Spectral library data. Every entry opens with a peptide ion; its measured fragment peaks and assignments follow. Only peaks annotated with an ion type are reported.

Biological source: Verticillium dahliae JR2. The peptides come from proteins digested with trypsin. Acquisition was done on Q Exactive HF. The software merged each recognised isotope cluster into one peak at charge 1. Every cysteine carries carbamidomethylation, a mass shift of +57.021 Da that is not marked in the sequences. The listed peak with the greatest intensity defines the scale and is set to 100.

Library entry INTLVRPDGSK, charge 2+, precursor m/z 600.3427
84.081 = 13 = imm. K-NH3
86.097 = 67 = imm. L/I
129.102 = 31 = y1-H2O
130.086 = 13 = y1-NH3
147.113 = 20 = y1
200.141 = 11 = a2
211.107 = 10 = b2-NH3
215.139 = 3 = internal TL
216.100 = 10 = internal NT
228.135 = 40 = b2
234.145 = 3 = y2
291.166 = 37 = y3
311.172 = 15 = b3-H2O
329.182 = 25 = b3
424.257 = 3 = b4-H2O
485.241 = 5 = y5-H2O
486.780 = 15 = y9++
503.247 = 8 = y5
659.345 = 15 = y6
697.437 = 7 = b6
758.416 = 35 = y7
871.499 = 26 = y8
909.510 = 25 = b8
954.534 = 2 = y9-H2O
972.550 = 64 = y9
1068.574 = 17 = y10-H2O
1086.591 = 79 = y10
1199.682 = 100 = precursor
Conf.: 99%

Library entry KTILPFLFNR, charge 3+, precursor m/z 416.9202
112.087 = 2 = imm. R-NH3
120.081 = 73 = imm. F
158.093 = 6 = y1-NH3
175.119 = 29 = y1
183.149 = 2 = internal LP-CO
187.144 = 2 = internal TI-CO
211.144 = 1 = internal LP
215.138 = 3 = internal TI
217.133 = 9 = internal PF-CO
227.176 = 2 = internal IL
230.150 = 5 = b2
233.165 = 7 = internal FL-CO
245.128 = 11 = internal PF
261.159 = 5 = internal FL
262.119 = 3 = internal FN
272.136 = 14 = y2-NH3
289.162 = 19 = y2
325.223 = 2 = b3-H2O
328.223 = 2 = internal TIL
343.235 = 10 = b3
397.221 = 1 = y6++
419.203 = 8 = y3-NH3
425.278 = 2 = internal TILP
428.323 = 5 = a4
436.230 = 100 = y3
438.309 = 8 = b4-H2O
456.319 = 59 = b4
525.376 = 6 = a5
532.288 = 3 = y4-NH3
535.362 = 1 = b5-H2O
549.315 = 81 = y4
553.371 = 18 = b5
672.443 = 7 = a6
682.430 = 4 = b6-H2O
696.383 = 28 = y5
700.438 = 23 = b6
793.433 = 4 = y6
Conf.: 99%

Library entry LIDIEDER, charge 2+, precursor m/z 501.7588
86.097 = 100 = imm. L/I
158.092 = 3 = y1-NH3
175.119 = 11 = y1
199.181 = 91 = a2
201.124 = 7 = internal ID-CO
227.175 = 16 = b2
229.118 = 5 = internal ID
245.076 = 1 = internal ED
304.162 = 39 = y2
342.203 = 11 = b3
402.161 = 1 = y3-NH3
419.186 = 6 = y3
548.231 = 9 = y4
661.315 = 22 = y5
759.319 = 2 = y6-NH3
776.343 = 83 = y6
889.418 = 6 = y7
Conf.: 99%

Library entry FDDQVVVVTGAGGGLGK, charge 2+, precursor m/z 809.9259
120.081 = 23 = imm. F
129.103 = 5 = y1-H2O
147.113 = 3 = y1
171.149 = 2 = internal VV-CO
186.124 = 2 = y2-H2O
199.144 = 5 = internal VV
200.139 = 3 = internal QV-CO
204.134 = 11 = y2
228.134 = 5 = internal QV
235.108 = 10 = a2
244.093 = 29 = internal DQ
263.103 = 25 = b2
317.218 = 5 = y3
343.161 = 17 = internal DQV
359.119 = 20 = internal DDQ
374.239 = 11 = y4
378.130 = 20 = b3
431.261 = 10 = y5
442.230 = 5 = internal DQVV
458.189 = 18 = internal DDQV
488.283 = 29 = y6
489.161 = 2 = b4-NH3
506.188 = 40 = b4
559.319 = 10 = y7
577.263 = 14 = a5
587.244 = 5 = b5-H2O
588.231 = 10 = b5-NH3
605.257 = 27 = b5
616.341 = 42 = y8
686.313 = 2 = b6-H2O
687.305 = 2 = b6-NH3
699.376 = 5 = y9-H2O
704.323 = 13 = b6
717.389 = 66 = y9
803.391 = 7 = b7
816.458 = 66 = y10
915.526 = 77 = y11
1014.594 = 100 = y12
1113.662 = 22 = y13
Conf.: 99%